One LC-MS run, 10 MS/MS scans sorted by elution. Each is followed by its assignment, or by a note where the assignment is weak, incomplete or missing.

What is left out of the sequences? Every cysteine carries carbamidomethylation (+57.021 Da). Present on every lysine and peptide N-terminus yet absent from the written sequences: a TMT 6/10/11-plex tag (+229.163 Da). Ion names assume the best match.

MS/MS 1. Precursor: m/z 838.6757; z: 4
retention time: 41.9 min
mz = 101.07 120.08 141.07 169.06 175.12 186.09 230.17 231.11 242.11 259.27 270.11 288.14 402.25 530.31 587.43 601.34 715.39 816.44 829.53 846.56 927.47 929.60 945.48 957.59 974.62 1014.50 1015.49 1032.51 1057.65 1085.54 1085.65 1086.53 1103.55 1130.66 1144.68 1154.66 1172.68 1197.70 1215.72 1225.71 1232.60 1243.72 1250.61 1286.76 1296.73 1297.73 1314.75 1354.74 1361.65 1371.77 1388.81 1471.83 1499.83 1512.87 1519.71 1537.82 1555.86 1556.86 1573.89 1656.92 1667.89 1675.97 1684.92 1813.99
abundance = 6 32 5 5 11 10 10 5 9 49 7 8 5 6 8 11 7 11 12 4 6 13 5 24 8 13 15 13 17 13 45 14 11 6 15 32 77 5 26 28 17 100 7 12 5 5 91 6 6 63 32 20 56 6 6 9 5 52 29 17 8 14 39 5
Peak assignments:
mz,ion
175.12,y1
402.25,y3
530.31,y4
601.34,y5
1015.49,y9
1086.53,y10
587.43,b1
829.53,b3
957.59,b4
1085.65,b5
1172.68,b6
1243.72,b7
1314.75,b8
1371.77,b9
1499.83,b10
1556.86,b11
1684.92,b12
1154.66,b6-H2O
1225.71,b7-H2O
1297.73,b8-NH3
1354.74,b9-NH3
1667.89,b12-NH3
1813.99,b13-H2O
929.60,a4
1057.65,a5
1144.68,a6
1215.72,a7
1286.76,a8
1656.92,a12
186.09,internal GQ
270.11,internal T(-18.01)DA
101.07,Imm-Q
120.08,Imm-F
230.17,intact tag
Interpretation: KQNQQSAAGQGQFGTEFASET(-18.01)DAQQVR
Confidence in the match: long shot
Not ruled out: KQNQQSAAGQGQFGTEFASETD(-18.01)AQQVR, long shot; KQNQQSAAGQGQFGTEFASE(-18.01)TDAQQVR, long shot; KQNQQSAAGQGQFGTEFAS(-18.01)ETDAQQVR, long shot
Same sequence; the site is what is uncertain.

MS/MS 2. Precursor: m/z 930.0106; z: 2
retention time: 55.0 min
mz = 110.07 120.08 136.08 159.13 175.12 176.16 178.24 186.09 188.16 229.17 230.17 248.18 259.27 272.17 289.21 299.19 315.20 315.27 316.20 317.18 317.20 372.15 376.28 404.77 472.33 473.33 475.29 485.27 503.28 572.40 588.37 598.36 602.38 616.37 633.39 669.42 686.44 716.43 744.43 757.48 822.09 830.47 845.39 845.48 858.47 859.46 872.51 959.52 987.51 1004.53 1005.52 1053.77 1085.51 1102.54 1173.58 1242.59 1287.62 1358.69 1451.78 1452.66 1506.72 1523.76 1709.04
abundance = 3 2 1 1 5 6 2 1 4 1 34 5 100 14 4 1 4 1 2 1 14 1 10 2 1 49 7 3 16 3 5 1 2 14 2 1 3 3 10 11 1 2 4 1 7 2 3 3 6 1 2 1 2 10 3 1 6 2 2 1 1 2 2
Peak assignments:
mz,ion
376.28,y1
473.33,y2
572.40,y3
686.44,y4
757.48,y5
872.51,y6
317.20,b1
503.28,b2
616.37,b3
744.43,b4
858.47,b5
987.51,b6
1102.54,b7
1173.58,b8
1287.62,b9
669.42,y4-NH3
485.27,b2-H2O
598.36,b3-H2O
1085.51,b7-NH3
289.21,a1
475.29,a2
588.37,a3
716.43,a4
830.47,a5
959.52,a6
186.09,internal AN
372.15,internal QNE
230.17,intact tag
Interpretation: SWLQNEN(+0.98)ANVPK
Confidence in the match: near certain

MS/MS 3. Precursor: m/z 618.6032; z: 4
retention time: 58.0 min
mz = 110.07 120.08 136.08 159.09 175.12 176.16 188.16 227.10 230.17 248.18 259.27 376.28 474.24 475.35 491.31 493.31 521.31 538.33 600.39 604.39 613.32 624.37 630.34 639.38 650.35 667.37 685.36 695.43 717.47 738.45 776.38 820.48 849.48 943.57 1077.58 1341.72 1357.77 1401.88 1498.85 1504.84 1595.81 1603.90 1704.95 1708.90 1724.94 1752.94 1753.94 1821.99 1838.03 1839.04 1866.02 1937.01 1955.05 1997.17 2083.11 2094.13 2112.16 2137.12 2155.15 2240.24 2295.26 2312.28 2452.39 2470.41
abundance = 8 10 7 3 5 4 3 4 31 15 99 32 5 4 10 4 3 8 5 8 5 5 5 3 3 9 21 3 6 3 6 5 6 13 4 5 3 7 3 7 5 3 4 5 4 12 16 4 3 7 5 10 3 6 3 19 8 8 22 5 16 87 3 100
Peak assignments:
mz,ion
376.28,y1
491.31,y2
604.39,y3
717.47,y4
943.57,y6
1401.88,y8
474.24,b2
630.34,b3
1752.94,b10
1866.02,b11
2094.13,b13
613.32,b3-NH3
776.38,b4-NH3
1724.94,a10
1838.03,a11
120.08,Imm-F
136.08,Imm-Y
230.17,intact tag
1753.94,b10 iso1
1839.04,a11 iso1
Interpretation: EDRYFQTKPELLDK via the M+2 peak
Confidence in the match: very likely

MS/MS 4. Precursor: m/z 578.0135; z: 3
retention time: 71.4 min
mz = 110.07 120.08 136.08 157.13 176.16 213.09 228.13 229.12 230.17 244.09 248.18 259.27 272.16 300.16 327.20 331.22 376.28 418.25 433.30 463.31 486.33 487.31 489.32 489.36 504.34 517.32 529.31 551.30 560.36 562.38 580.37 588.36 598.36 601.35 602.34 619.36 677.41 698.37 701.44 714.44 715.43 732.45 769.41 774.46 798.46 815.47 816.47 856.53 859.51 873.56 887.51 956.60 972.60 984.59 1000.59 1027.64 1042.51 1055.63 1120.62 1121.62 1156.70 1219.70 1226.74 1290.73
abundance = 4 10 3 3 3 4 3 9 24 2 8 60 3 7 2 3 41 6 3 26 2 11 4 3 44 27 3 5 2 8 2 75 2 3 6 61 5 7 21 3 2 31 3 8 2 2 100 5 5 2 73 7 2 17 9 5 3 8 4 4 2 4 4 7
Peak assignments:
mz,ion
376.28,y1
504.34,y2
619.36,y3
732.45,y4
331.22,b1
418.25,b2
517.32,b3
588.36,b4
701.44,b5
816.47,b6
887.51,b7
1000.59,b8
486.33,y2-H2O
487.31,y2-NH3
601.35,y3-H2O
602.34,y3-NH3
714.44,y4-H2O
798.46,b6-H2O
489.32,a3
560.36,a4
859.51,a7
972.60,a8
229.12,internal ID
244.09,internal N(+0.98)Q
300.16,internal AID
230.17,intact tag
Interpretation: TSVAIDAILN(+0.98)QK
Confidence in the match: near certain

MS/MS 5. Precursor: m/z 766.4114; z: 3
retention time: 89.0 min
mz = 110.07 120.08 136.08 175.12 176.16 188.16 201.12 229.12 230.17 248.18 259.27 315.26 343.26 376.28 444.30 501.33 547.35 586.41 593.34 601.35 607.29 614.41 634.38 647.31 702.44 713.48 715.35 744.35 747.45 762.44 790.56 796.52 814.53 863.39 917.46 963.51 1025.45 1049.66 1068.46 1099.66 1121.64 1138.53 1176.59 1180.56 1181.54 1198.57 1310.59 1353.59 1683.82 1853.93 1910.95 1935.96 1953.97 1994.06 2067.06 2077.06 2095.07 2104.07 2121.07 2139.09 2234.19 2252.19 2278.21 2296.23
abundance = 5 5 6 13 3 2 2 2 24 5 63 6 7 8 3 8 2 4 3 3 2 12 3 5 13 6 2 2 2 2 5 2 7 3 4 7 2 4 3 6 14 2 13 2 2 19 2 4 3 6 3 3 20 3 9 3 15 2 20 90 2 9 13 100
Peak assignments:
mz,ion
175.12,y1
647.31,y5
863.39,y7
1176.59,y10
1683.82,y15
1853.93,y17
343.26,b1
444.30,b2
501.33,b3
614.41,b4
713.48,b5
814.53,b6
1121.64,b9
1994.06,b17
1353.59,y12-NH3
796.52,b6-H2O
315.26,a1
586.41,a4
230.17,intact tag
Interpretation: LTGIVTLGDLSLSEQTNER with a sodium ion in place of a proton (+21.982 Da) (unlocalised)
Confidence in the match: very likely

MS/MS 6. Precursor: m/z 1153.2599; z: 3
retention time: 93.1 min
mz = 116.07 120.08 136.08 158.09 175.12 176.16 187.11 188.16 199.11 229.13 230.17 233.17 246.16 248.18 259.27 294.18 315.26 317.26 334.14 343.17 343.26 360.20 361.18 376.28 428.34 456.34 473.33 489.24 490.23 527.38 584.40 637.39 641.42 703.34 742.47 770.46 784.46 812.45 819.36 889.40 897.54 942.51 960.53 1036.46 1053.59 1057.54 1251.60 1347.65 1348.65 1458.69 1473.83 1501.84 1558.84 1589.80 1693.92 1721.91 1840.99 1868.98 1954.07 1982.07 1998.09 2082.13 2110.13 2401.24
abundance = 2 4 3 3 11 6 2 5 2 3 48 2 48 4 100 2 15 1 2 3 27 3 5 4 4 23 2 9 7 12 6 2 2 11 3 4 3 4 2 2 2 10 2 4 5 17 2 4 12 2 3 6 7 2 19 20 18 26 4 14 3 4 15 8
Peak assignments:
mz,ion
175.12,y1
246.16,y2
360.20,y3
489.24,y4
703.34,y6
889.40,y8
1036.46,y9
1347.65,y12
343.26,b1
456.34,b2
527.38,b3
584.40,b4
641.42,b5
770.46,b6
942.51,b8
1057.54,b9
1501.84,b11
1558.84,b12
1721.91,b13
1868.98,b14
1982.07,b15
2110.13,b16
158.09,y1-NH3
229.13,y2-NH3
343.17,y3-NH3
1458.69,y13-NH3
315.26,a1
428.34,a2
742.47,a6
1473.83,a11
1693.92,a13
1840.99,a14
1954.07,a15
2082.13,a16
199.11,internal PT
334.14,internal FAD
120.08,Imm-F
136.08,Imm-Y
230.17,intact tag
1348.65,y12 iso1
Interpretation: LLAGGEGDDSKGYFIQPTIFADVDENAR via the M+1 peak
Confidence in the match: toss-up
Not ruled out: LLAGGEGDDSKGYFIQPTIFADVDEN(+0.98)AR, long shot

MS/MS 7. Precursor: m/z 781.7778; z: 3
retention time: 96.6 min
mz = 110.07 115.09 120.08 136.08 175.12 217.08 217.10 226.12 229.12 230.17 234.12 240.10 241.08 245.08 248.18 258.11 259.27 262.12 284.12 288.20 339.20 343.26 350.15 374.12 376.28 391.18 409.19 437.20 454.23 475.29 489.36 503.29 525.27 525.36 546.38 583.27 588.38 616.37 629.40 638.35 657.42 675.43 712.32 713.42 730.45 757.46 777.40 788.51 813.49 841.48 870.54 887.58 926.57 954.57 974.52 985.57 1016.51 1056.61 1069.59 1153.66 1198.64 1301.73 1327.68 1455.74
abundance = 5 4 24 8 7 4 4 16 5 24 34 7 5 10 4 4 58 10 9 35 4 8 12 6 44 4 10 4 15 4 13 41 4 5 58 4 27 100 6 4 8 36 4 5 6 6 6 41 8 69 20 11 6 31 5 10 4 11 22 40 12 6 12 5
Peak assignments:
mz,ion
376.28,y1
489.36,y2
546.38,y3
675.43,y4
788.51,y5
887.58,y6
343.26,b1
503.29,b2
616.37,b3
713.42,b4
841.48,b5
954.57,b6
1069.59,b7
1198.64,b8
1327.68,b9
1455.74,b10
657.42,y4-H2O
475.29,a2
588.38,a3
813.49,a5
926.57,a6
217.08,internal DE-CO
226.12,internal PQ
229.12,internal ID
240.10,internal EQ-H2O
245.08,internal DE
258.11,internal EQ
339.20,internal IPQ
374.12,internal DEE
454.23,internal PQID
583.27,internal PQIDE
712.32,internal PQIDEE
230.17,intact tag
Interpretation: LCIPQIDEEQVLEGLK via the M+1 peak
Confidence in the match: near certain

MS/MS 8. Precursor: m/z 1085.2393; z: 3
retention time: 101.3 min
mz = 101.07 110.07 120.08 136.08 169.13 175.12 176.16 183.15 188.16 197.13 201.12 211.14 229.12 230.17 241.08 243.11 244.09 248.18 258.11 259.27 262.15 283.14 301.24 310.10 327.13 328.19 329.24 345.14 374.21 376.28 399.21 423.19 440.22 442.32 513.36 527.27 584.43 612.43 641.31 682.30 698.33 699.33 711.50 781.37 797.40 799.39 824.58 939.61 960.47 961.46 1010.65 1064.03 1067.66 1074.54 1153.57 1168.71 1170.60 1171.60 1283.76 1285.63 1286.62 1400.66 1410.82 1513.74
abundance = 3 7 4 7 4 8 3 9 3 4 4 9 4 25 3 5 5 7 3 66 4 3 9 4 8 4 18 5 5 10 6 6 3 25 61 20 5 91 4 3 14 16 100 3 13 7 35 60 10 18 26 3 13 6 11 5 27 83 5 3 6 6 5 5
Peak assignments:
mz,ion
175.12,y1
262.15,y2
399.21,y3
527.27,y4
641.31,y5
698.33,y6
960.47,y8
1170.60,y10
1285.63,y11
1400.66,y12
1513.74,y13
329.24,b1
442.32,b2
513.36,b3
612.43,b4
711.50,b5
824.58,b6
939.61,b7
1010.65,b8
1067.66,b9
1168.71,b10
1410.82,b12
1153.57,y10-NH3
301.24,a1
584.43,a4
183.15,internal PL-CO
201.12,internal SL
211.14,internal PL
229.12,internal LD
243.11,internal NQ
244.09,internal DAG
258.11,internal QE
327.13,internal QES-H2O
328.19,internal VLD
345.14,internal QES
374.21,internal PLY
101.07,Imm-Q
110.07,Imm-H
136.08,Imm-Y
230.17,intact tag
1171.60,y10 iso1
1286.62,y11 iso1
Interpretation: VLAVVLDAGTNQESLLN(+0.98)DPLYVGNQHSR via the M+1 peak
Confidence in the match: very likely

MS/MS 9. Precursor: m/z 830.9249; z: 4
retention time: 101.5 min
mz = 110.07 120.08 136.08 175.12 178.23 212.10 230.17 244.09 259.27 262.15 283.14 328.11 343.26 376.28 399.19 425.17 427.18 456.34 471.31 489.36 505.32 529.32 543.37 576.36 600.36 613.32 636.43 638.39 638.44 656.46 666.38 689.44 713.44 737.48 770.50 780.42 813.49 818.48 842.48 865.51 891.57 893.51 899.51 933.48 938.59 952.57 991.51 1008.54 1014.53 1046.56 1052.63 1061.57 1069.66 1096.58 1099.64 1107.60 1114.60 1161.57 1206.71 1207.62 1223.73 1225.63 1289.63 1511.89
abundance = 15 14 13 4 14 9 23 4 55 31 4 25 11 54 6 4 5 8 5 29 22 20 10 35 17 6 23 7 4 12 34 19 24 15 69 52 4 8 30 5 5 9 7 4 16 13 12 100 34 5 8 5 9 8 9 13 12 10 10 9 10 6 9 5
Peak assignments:
mz,ion
376.28,y1
489.36,y2
636.43,y3
737.48,y4
952.57,y6
1099.64,y7
343.26,b1
471.31,b2
600.36,b3
713.44,b4
842.48,b5
899.51,b6
1014.53,b7
1161.57,b8
1289.63,b9
1225.63,b9-CH4SO
328.11,internal PDD
427.18,internal PDDV
120.08,Imm-F
136.08,Imm-Y
230.17,intact tag
Interpretation: LQELEGN(+0.98)M(+15.99)QIAASYPDDVFSQTFLK via the M+1 peak
Confidence in the match: very likely

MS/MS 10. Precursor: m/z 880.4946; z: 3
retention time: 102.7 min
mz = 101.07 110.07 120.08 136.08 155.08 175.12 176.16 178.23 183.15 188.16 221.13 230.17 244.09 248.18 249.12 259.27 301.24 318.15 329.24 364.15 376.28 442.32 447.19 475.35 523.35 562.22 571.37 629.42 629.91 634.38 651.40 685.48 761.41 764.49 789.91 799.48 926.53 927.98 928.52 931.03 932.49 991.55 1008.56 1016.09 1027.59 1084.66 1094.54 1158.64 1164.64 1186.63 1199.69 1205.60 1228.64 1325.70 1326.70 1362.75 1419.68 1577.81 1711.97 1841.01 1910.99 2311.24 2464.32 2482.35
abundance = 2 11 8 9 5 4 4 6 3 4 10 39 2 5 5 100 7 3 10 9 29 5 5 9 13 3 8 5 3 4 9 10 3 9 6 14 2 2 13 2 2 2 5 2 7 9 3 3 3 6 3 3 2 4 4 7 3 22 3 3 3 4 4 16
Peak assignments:
mz,ion
376.28,y1
475.35,y2
685.48,y4
1199.69,y8
1362.75,y9
1711.97,y12
1841.01,y13
2311.24,y17
329.24,b1
442.32,b2
571.37,b3
799.48,b5
928.52,b6
1027.59,b7
1164.64,b8
1577.81,b11
301.24,a1
110.07,Imm-H
136.08,Imm-Y
230.17,intact tag
Interpretation: VLELDEVHIYDLYTPLVK + a sodium ion in place of a proton (+21.982 Da) (site open)
Confidence in the match: very likely

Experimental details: Biological source: Bacillus subtilis PY79. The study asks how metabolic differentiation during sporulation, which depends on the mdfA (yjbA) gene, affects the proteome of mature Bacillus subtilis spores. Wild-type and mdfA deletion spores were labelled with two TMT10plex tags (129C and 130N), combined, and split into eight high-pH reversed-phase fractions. The digestion used trypsin. MS used: Orbitrap Fusion.